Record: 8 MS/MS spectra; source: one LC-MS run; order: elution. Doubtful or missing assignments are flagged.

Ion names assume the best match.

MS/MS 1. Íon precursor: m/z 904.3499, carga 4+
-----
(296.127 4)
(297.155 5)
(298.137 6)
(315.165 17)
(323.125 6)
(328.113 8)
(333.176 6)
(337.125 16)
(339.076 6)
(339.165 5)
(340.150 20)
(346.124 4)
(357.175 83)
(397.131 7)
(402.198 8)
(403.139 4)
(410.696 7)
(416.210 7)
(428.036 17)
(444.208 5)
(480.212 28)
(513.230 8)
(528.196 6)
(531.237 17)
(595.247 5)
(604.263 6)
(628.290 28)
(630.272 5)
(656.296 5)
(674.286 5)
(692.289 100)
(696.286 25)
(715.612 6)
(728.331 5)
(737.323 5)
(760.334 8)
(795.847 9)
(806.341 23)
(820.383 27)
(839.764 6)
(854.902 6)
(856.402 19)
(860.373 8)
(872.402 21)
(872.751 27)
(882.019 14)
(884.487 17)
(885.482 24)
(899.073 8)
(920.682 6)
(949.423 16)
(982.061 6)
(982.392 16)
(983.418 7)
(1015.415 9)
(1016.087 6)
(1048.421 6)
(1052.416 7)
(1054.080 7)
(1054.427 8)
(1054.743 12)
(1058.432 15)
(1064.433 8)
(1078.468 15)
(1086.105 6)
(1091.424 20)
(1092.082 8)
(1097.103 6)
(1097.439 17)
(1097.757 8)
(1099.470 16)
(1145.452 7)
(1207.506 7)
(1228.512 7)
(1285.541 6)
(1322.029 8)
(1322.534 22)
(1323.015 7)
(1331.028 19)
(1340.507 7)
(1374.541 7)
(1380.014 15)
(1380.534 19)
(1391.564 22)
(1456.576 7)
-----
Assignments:
333.176 y3 +EGK
480.212 y4 +M(ox)
595.247 y5 +D
692.289 y6 +P
820.383 y7 +K
410.696 y7 2+
949.423 y8 +E
1078.468 y9 +E
1207.506 y10 +E
604.263 y10 2+
1322.534 y11 +D
357.175 b3 +NLE
444.208 b4 +S
630.272 b6 +EG
1099.470 b10
1228.512 b11 +E
1285.541 b12 +G
315.165 y3-H2O
531.237 y5-CH4SO
628.290 y6-CH4SO
674.286 y6-H2O
1391.564 y12-H3PO4
696.286 y12-H3PO4 2+
760.334 y13-H3PO4 2+
795.847 y14-H3PO4 2+
860.373 y15-H3PO4 2+
982.392 y17-H3PO4 2+
1380.014 y24-H3PO4 2+
339.165 b3-H2O
340.150 b3-NH3
1054.427 b19-H2O 2+
416.210 a4
328.113 ESE-H2O internal
346.124 ESE internal
402.198 SEGK internal
Putative peptide: NLESEGKPEDEGS(ph)TEDEAKS(ph)DEEEKPDM(ox)EGK, 0.65; else NLESEGKPEDEGST(ph)EDEAKS(ph)DEEEKPDM(ox)EGK, 0.30
Source protein: Transcription elongation factor A like 5 (TCEAL5, F6XD25)

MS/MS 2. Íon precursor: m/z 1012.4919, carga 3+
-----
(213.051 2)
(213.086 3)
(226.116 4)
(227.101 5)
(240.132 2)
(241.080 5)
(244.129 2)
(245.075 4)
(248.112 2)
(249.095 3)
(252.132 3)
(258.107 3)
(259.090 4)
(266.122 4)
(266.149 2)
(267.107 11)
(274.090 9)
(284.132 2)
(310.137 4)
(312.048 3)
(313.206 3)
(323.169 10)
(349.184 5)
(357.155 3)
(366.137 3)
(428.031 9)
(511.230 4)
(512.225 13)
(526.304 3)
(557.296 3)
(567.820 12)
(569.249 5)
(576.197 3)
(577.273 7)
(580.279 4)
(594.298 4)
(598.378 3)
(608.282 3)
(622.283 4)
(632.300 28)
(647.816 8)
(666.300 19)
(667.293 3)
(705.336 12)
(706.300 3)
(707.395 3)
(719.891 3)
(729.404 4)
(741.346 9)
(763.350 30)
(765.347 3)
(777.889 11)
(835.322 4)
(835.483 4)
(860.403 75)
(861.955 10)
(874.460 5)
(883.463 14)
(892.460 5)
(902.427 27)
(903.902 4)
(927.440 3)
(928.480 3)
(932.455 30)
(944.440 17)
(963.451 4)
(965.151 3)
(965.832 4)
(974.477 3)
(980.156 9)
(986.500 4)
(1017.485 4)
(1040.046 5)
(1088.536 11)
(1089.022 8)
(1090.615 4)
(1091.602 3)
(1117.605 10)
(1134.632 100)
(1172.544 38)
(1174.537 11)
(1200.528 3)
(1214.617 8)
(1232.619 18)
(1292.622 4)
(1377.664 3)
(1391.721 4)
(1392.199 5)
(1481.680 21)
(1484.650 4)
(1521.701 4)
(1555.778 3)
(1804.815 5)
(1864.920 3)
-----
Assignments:
284.132 y2 +QH
512.225 y4 +PM
569.249 y5 +G
666.300 y6 +P
763.350 y7 +P
860.403 y8 +P
1172.544 y11 +PSQ
1481.680 y14 +PPD
741.346 y14 2+
902.427 y17 2+ +PPQ
313.206 b2 +RR
598.378 b5 +ATL
526.304 b10 2+
1232.619 b11 +T(ph)
777.889 b14 2+ +PPQ
932.455 b17 2+ +PPD
1088.536 b20 2+ +PSQ
266.122 y2-H2O
267.107 y2-NH3
835.483 b8-H2O
1134.632 b11-H3PO4
1214.617 b11-H2O
567.820 b11-H3PO4 2+
883.463 b17-H3PO4 2+
1391.721 b27-H3PO4 2+
213.086 PD internal
226.116 PQ internal
252.132 PPG internal
310.137 PPD internal
323.169 PPQ internal
349.184 PPPG internal
357.155 PMQ internal
511.230 PGPMQ internal
608.282 PPGPMQ internal
622.283 PPDPSQ internal
632.300 PPQPPD internal
Putative peptide: RRATLGPTPTT(ph)PPQPPDPSQPPPGPMQH, 0.50; else RRATLGPT(ph)PTTPPQPPDPSQPPPGPMQH, 0.35

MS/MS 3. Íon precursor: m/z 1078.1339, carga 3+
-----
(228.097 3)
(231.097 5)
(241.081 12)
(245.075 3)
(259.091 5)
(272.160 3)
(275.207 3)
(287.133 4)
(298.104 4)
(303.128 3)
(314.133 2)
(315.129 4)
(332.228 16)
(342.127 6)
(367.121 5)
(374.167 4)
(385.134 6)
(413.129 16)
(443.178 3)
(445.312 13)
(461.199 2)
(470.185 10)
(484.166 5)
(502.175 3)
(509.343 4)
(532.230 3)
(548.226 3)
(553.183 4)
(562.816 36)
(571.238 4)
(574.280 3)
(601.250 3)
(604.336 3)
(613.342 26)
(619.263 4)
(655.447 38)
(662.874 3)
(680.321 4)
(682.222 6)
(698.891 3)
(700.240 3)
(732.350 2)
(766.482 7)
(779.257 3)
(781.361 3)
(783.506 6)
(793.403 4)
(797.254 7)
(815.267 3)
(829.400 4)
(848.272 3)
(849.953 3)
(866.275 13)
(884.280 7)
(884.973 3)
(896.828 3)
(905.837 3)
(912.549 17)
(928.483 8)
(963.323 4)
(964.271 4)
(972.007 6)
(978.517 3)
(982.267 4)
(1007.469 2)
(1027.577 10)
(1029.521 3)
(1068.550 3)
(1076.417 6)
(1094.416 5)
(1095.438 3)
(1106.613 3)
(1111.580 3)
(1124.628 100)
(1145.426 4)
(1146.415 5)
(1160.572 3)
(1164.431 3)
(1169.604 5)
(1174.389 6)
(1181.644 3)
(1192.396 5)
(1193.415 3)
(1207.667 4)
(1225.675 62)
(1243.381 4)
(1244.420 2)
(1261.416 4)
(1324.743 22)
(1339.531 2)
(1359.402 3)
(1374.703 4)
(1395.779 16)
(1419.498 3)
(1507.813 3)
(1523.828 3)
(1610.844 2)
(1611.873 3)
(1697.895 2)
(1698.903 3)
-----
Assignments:
275.207 y2 +KK
332.228 y3 +G
445.312 y4 +L
655.447 y6 +PI
783.506 y7 +Q
912.549 y8 +E
1027.577 y9 +D
1124.628 y10 +P
562.816 y10 2+
1225.675 y11 +T
613.342 y11 2+
1324.743 y12 +V
662.874 y12 2+
1395.779 y13 +A
1523.828 y14 +Q
1697.895 y16 +SS
884.973 y17 2+ +A
928.483 y18 2+ +S
972.007 y19 2+ +S
1160.572 y22 2+ +S(ph)PL
259.091 b2 +EE
502.175 b5 +GDA
766.482 y7-NH3
1106.613 y10-H2O
1207.667 y11-H2O
604.336 y11-H2O 2+
1068.550 y21-NH3 2+
1111.580 y22-H3PO4 2+
241.081 b2-H2O
298.104 b3-H2O
413.129 b4-H2O
484.166 b5-H2O
700.240 b7-H3PO4
815.267 b8-H3PO4
982.267 b9-H3PO4
1192.396 b11-H3PO4
1359.402 b12-H2O
231.097 a2
245.075 ED internal
272.160 AVT internal
287.133 SQA internal
303.128 SSQ internal
314.133 TPD internal
342.127 PDE internal
374.167 ASSQ internal
443.178 TPDE internal
470.185 PDEQ internal
509.343 PILGK internal
680.321 PDEQPI internal
1698.903 y16 isotope
Putative peptide: EEGDAS(ph)EDS(ph)PLSSASSQAVTPDEQPILGKK, 0.99
Elemental formula: C127H208N34O60P2

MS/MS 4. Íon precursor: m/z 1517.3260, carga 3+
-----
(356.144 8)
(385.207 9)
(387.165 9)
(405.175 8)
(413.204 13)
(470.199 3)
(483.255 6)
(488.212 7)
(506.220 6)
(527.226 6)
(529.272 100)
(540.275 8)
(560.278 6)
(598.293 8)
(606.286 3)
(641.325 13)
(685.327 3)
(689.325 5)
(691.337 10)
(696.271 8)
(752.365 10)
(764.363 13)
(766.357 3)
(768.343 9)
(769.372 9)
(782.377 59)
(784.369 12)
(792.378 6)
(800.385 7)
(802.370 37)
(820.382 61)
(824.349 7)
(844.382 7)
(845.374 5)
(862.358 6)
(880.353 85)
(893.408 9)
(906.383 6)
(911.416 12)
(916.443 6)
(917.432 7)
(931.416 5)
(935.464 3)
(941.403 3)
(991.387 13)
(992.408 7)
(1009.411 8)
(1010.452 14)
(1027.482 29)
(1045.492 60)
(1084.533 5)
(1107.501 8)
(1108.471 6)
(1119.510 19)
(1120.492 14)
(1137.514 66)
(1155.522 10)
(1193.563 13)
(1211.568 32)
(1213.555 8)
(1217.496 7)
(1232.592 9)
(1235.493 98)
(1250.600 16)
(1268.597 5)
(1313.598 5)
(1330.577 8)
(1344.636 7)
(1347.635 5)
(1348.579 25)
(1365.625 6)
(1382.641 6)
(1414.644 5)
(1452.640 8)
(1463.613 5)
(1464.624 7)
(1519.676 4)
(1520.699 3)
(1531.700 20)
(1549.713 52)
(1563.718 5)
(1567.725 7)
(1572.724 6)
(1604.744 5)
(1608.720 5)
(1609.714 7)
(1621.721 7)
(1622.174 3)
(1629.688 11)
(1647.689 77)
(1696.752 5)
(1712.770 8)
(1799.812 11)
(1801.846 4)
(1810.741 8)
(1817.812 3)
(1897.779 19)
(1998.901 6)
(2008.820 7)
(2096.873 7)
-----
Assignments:
529.272 y4
696.271 y5 +S(ph)
880.353 y7 +PS
1235.493 y10 +PEE
1348.579 y11 +L
1463.613 y12 +D
1647.689 y14 +PS
824.349 y14 2+
1810.741 y15 +Y
1897.779 y16 +S
2096.873 y18 +AQ
405.175 b3 +EFQ
506.220 b4 +T
691.337 b6 +GK
820.382 b7 +E
917.432 b8 +P
1045.492 b9 +Q
1120.492 b20 2+
598.293 y5-H3PO4
685.327 y6-H3PO4
782.377 y7-H3PO4
911.416 y8-H3PO4
991.387 y8-H2O
1137.514 y10-H3PO4
1217.496 y10-H2O
1250.600 y11-H3PO4
1330.577 y11-H2O
1365.625 y12-H3PO4
1452.640 y13-H3PO4
1549.713 y14-H3PO4
1629.688 y14-H2O
1712.770 y15-H3PO4
1799.812 y16-H3PO4
2008.820 y17-NH3
1998.901 y18-H3PO4
387.165 b3-H2O
488.212 b4-H2O
802.370 b7-H2O
1027.482 b9-H2O
1211.568 b11-H3PO4
606.286 b11-H3PO4 2+
356.144 PEE internal
413.204 PSDL internal
483.255 KEPQ internal
1464.624 y12 isotope
Putative peptide: EFQTGKEPQPS(ph)PPAQETGYSTLAQSYPSDLPEEPSS(ph)PQER, 0.98
Elemental formula: C190H287N49O77P2

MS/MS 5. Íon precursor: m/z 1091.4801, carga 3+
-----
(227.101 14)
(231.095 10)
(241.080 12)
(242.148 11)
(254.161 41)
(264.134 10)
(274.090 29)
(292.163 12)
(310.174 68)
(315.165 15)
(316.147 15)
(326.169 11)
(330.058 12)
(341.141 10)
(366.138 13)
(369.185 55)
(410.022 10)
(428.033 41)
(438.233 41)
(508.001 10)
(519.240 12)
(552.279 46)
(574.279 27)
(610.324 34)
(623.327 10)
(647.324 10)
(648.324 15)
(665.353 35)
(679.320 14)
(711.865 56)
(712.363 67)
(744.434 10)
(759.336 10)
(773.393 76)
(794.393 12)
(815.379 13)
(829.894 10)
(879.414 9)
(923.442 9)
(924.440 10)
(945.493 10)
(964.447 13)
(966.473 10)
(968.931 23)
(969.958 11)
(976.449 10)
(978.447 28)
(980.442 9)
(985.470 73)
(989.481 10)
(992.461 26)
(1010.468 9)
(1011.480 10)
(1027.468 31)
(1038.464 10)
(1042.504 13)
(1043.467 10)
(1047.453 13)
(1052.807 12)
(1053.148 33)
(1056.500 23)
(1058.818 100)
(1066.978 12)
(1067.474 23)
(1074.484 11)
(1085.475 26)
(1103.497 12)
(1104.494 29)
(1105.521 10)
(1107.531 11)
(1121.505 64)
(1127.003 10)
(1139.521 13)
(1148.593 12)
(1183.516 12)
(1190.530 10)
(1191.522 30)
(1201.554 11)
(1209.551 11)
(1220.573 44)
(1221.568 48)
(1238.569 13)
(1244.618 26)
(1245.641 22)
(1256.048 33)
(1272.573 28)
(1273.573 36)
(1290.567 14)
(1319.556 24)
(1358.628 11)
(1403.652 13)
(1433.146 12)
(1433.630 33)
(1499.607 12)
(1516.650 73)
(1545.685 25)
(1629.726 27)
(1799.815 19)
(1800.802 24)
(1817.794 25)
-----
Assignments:
310.174 y2 +YK
438.233 y4 +GA
552.279 y5 +N
665.353 y6 +L
794.393 y7 +E
923.442 y8 +E
254.161 b2 +RP
369.185 b3 +D
610.324 b5 +IQ
773.393 b6 +Y
985.470 b8 +PD
1056.500 b9 +A
1272.573 b11 +TD
1516.650 b13 +ED
1629.726 b14 +I
815.379 b14 2+
1817.794 b16 +TS
1027.468 b18 2+ +HV
292.163 y2-H2O
648.324 y6-NH3
992.461 y9-H3PO4
1121.505 y10-H3PO4
1220.573 y11-H3PO4
679.320 y12-H3PO4 2+
1545.685 y14-H3PO4
829.894 y15-H3PO4 2+
1403.652 y25-H3PO4 2+
1139.521 b10-H2O
1499.607 b13-NH3
1799.815 b16-H2O
1800.802 b16-NH3
968.931 b17-H2O 2+
1433.146 b26-H3PO4 2+
1058.818 precursor-H3PO4 3+
1085.475 precursor-H2O 3+
242.148 IQ internal
326.169 PDI internal
924.440 y8 isotope
1221.568 y11-H3PO4 isotope
1273.573 b11 isotope
Putative peptide: RPDIQYPDATDEDITSHVES(ph)EELNGAYK, 0.90; else RPDIQYPDATDEDITS(ph)HVESEELNGAYK, 0.05
Elemental formula: C136H207N36O56P
Source protein: Osteopontin isoform a (SPP1, F7F5M6)

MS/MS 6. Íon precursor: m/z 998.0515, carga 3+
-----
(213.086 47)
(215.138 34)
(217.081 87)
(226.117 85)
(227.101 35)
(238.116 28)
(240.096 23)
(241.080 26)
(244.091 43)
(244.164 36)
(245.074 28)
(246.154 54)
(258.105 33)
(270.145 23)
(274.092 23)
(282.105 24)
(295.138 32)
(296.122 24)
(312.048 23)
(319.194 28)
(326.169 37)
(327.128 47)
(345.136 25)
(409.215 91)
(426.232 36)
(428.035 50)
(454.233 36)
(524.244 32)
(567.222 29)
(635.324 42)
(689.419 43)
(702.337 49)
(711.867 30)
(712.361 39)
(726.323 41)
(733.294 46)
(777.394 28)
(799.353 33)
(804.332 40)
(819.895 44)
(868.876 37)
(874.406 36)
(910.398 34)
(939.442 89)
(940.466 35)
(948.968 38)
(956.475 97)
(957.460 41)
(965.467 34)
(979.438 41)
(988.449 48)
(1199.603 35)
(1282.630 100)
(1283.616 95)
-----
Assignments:
409.215 y3 +FSR
524.244 y4 +D
726.323 y6 +AM
217.081 b2 +SE
345.136 b3 +Q
910.398 y16-H3PO4 2+
327.128 b3-H2O
Putative peptide: SEQSSM(ox)S(ph)IEFGQES(ph)PEHSLAMDFSR, 0.35; else SEQSS(ph)M(ox)SIEFGQES(ph)PEHSLAMDFSR, 0.20; else SEQS(ph)SM(ox)SIEFGQES(ph)PEHSLAMDFSR, 0.15; else SEQSSM(ox)SIEFGQES(ph)PEHS(ph)LAMDFSR, 0.05

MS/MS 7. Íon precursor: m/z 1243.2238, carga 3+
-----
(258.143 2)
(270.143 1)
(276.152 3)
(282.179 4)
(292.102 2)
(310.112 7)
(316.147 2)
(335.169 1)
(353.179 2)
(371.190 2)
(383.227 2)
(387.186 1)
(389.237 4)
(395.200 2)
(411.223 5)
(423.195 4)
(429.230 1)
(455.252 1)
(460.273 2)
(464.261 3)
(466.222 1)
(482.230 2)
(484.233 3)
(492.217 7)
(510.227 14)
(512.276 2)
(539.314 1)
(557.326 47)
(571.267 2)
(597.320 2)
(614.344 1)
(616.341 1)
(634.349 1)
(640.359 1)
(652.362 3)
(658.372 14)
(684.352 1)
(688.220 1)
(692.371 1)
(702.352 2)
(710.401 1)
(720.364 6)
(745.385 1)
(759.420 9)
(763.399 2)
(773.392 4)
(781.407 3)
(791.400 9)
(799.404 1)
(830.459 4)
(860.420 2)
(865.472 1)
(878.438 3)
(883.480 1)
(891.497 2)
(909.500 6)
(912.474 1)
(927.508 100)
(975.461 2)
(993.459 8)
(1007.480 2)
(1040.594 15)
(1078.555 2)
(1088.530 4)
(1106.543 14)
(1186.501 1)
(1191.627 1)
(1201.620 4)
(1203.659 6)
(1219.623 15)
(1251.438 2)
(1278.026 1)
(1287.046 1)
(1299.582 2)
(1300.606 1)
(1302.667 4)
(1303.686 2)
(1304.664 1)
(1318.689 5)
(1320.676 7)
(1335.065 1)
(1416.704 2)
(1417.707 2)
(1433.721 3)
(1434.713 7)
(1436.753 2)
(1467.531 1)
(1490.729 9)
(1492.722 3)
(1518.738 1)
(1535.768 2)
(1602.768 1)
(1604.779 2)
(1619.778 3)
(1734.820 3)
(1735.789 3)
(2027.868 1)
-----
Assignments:
276.152 y2 +EK
389.237 y3 +L
460.273 y4 +A
557.326 y5 +P
658.372 y6 +T
759.420 y7 +T
830.459 y8 +A
927.508 y9 +P
464.261 y9 2+
1040.594 y10 +L
1203.659 y11 +Y
1318.689 y12 +D
1433.721 y13 +D
1490.729 y14 +G
1619.778 y15 +E
1734.820 y16 +D
310.112 b3 +GHD
423.195 b4 +L
510.227 b5 +S
720.364 b7 +PL
791.400 b8 +A
878.438 b9 +S
993.459 b10 +D
1106.543 b11 +I
1219.623 b12 +L
1320.676 b13 +T
1434.713 b14 +N
1535.768 b15 +T
258.143 y2-H2O
539.314 y5-H2O
640.359 y6-H2O
909.500 y9-H2O
455.252 y9-H2O 2+
1602.768 y15-NH3
292.102 b3-H2O
492.217 b5-H2O
702.352 b7-H2O
773.392 b8-H2O
860.420 b9-H2O
975.461 b10-H2O
1088.530 b11-H2O
1201.620 b12-H2O
1302.667 b13-H2O
1416.704 b14-H2O
1417.707 b14-NH3
1518.738 b15-NH3
1604.779 b16-H3PO4
395.200 a4
482.230 a5
692.371 a7
1078.555 a11
1191.627 a12
270.143 PAT internal
282.179 PLA internal
316.147 DLS internal
371.190 PATT internal
383.227 LPAT internal
387.186 LASD internal
411.223 PALE internal
429.230 SDIL internal
597.320 PLASDI internal
Putative peptide: GHDLSPLASDILTNTS(ph)GSM(ox)DEGDDYLPATTPALEK, 0.55; else GHDLSPLASDILTNTSGS(ph)M(ox)DEGDDYLPATTPALEK, 0.45

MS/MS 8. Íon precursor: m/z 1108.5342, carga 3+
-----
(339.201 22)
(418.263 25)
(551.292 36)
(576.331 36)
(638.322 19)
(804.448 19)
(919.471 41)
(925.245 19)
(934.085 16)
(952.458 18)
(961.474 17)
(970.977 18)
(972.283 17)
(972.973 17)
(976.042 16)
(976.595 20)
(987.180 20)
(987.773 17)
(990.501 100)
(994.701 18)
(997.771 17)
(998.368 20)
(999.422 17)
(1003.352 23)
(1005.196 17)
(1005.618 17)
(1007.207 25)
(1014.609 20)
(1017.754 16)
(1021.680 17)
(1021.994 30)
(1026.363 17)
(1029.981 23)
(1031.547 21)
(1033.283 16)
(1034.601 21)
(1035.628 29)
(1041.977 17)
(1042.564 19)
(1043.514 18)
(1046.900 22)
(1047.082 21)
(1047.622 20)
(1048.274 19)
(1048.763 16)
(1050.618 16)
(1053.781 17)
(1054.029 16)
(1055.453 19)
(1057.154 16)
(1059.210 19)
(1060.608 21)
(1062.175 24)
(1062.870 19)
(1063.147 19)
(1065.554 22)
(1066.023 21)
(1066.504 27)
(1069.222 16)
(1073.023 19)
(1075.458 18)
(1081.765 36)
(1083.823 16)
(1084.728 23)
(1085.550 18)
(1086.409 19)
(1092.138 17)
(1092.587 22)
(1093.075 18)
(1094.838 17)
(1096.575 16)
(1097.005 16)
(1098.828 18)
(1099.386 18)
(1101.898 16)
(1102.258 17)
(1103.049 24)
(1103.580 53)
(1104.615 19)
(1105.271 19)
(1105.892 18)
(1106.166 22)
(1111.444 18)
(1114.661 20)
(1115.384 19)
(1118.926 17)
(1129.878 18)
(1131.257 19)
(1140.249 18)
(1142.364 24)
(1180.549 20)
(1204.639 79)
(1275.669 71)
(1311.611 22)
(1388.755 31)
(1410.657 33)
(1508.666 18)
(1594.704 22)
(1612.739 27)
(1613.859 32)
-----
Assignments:
418.263 y4
576.331 y6 +SA
804.448 y8 +EV
919.471 y9 +D
990.501 y10 +A
1103.580 y11 +L
1204.639 y12 +T
1275.669 y13 +A
1388.755 y14 +L
1613.859 y16 +PQ
551.292 b5
638.322 b6 +S
952.458 b10-H3PO4
1180.549 b12-H3PO4
1311.611 b13-H3PO4
1410.657 b14-H3PO4
1612.739 b16-H3PO4
339.201 PQL internal
Putative peptide: HLSNVSS(ph)TGSIDMVDSPQLATLADEVSASLAK, 0.35; else HLSNVSSTGS(ph)IDMVDSPQLATLADEVSASLAK, 0.25; else HLSNVSSTGSIDMVDS(ph)PQLATLADEVSASLAK, 0.25; else HLSNVSST(ph)GSIDMVDSPQLATLADEVSASLAK, 0.15

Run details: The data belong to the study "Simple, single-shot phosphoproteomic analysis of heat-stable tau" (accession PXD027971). Species listed for the study: Macaca mulatta and Rattus norvegicus. The study develops an antibody-free, single-shot LC-MS/MS method to profile phosphorylation across the whole heat-stable tau protein, first in young versus aged rat frontal cortex and then in rhesus macaque prefrontal cortex. Macaques of different ages, young (<18 years) and aged (>18 years), including an aged animal with known low tau phosphorylation, were analysed. Each sample was run as total lysate and after TiO2 phosphopeptide enrichment, using either DTT or TCEP reduction. Experimental condition: material: dorsolateral prefrontal cortex; time: 28.6 years of age; age group: aged; extract: heat-stable fraction, TiO2 phosphopeptide enrichment. Protein cleavage by trypsin. MS instrument: Q Exactive.